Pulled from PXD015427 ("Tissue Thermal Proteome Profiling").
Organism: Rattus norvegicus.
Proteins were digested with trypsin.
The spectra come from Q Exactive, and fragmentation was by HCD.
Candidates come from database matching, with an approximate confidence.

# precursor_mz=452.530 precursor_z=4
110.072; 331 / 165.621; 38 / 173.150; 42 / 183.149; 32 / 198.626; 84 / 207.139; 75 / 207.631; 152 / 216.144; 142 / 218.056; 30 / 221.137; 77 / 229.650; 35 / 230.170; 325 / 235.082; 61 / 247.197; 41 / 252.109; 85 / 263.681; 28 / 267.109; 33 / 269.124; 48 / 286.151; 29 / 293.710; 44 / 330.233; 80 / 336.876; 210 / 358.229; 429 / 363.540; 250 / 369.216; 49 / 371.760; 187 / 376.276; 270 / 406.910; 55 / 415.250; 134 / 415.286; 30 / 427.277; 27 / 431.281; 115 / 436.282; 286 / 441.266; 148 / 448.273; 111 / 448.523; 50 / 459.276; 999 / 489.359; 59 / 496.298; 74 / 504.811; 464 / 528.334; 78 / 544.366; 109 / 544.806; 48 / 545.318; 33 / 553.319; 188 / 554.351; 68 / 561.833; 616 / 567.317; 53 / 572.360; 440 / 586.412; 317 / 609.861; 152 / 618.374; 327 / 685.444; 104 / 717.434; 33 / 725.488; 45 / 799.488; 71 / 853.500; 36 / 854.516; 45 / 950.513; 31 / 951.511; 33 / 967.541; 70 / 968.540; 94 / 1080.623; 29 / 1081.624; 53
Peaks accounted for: {"376.276": "y1 +K[TMT6plex]", "489.359": "y2 +I", "586.412": "y3 +P", "293.710": "y3++", "371.760": "y4++ +R", "436.282": "y5++ +E", "504.811": "y6++ +H", "336.876": "y6+++", "561.833": "y7++ +N", "618.374": "y8++ +L", "358.229": "b1 +[TMT6plex]-Q", "459.276": "b2 +T", "572.360": "b3 +L", "685.444": "b4 +L", "799.488": "b5 +N", "725.488": "y4-NH3", "427.277": "y5-H2O++", "496.298": "y6-NH3++", "553.319": "y7-NH3++", "609.861": "y8-NH3++", "441.266": "b2-H2O", "554.351": "b3-H2O", "330.233": "a1", "431.281": "a2", "544.366": "a3", "448.273": "precursor-NH3++++", "252.109": "internal NH", "267.109": "internal HE", "286.151": "internal ER", "110.072": "immonium H", "230.170": "tag ion", "448.523": "precursor-NH3++++ M+1"}
Peptide: [TMT6plex]-QTLLNHERPIK[TMT6plex]
Estimated probability: 0.99
Modifications: a TMT 6/10/11-plex tag on the N-terminus and a TMT 6/10/11-plex tag on K11 | Elemental formula: C75[13C]8H141N21[15N]2O21 | Theoretical neutral mass: 1806.0881 Da | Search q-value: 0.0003 | Residues the ladder does not order: none